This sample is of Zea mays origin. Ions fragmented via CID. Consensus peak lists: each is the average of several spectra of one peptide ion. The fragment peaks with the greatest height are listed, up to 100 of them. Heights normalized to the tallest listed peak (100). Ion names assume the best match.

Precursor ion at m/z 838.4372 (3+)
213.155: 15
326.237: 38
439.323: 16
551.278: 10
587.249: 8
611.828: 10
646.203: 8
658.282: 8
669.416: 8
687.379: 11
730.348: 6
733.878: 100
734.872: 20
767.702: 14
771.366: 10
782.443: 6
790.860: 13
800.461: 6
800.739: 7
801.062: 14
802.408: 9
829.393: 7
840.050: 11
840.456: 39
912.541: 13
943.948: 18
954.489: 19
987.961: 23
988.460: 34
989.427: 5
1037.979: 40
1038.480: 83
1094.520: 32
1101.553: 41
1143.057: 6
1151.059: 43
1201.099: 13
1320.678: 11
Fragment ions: 782.44 is y7; 954.49 is y9 +DG; 1101.55 is y10 +F; 551.28 is y10++; 943.95 is y18++; 1037.98 is y20++ +TS; 1094.52 is y21++ +L; 1151.06 is y22++ +L; 767.70 is y22+++; 800.74 is y23+++ +V; 213.16 is b2 +IV; 326.24 is b3 +L; 439.32 is b4 +L; 801.06 is y23+++ isotope; 1038.48 is y20++ isotope
Candidates:
  IVLLTSGGHFAGC[Carbamidomethyl]VFDGNSIIAHK [90%]
Modifications: carbamidomethylation on C13
Calculated mass: 2512.2897 Da
Explained intensity: 51%
Backbone bonds with an ion: 8 of 23